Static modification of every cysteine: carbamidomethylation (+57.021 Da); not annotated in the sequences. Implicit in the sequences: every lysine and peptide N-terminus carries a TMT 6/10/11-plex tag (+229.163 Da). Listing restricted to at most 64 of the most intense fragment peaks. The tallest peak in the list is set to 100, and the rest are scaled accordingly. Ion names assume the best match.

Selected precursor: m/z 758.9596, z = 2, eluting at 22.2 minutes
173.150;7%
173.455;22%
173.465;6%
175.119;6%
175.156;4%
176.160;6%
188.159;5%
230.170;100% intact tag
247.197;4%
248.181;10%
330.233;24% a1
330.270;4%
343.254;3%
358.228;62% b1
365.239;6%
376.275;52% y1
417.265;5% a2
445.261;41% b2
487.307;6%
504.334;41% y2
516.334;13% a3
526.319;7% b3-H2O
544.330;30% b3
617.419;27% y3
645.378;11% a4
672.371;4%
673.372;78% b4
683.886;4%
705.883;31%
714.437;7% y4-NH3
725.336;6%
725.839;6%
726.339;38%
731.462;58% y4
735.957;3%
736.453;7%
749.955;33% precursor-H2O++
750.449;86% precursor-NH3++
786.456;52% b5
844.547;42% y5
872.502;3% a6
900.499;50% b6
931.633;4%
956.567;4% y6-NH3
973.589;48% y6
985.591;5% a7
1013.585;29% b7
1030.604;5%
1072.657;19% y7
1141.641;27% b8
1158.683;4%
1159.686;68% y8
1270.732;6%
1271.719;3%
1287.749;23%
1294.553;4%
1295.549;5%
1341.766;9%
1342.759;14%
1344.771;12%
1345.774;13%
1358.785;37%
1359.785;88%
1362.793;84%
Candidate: QSVEINLQK (0.99)
Molecular formula: C61[13C]8H119N15[15N]2O20
Monoisotopic mass: 1515.9026 Da
Matched intensity: 67%
Cleavages seen: 8 of 8
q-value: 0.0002
Protein's organism: Homo sapiens

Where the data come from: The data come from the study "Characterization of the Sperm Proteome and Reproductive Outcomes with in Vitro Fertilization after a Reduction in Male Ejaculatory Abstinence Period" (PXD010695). Biological source: Homo sapiens. Recorded for this sample: material: sperm from semen; clinical group: normal. Digestion protease: trypsin. The measurements used Orbitrap Fusion as the mass spectrometer and HCD for fragmentation.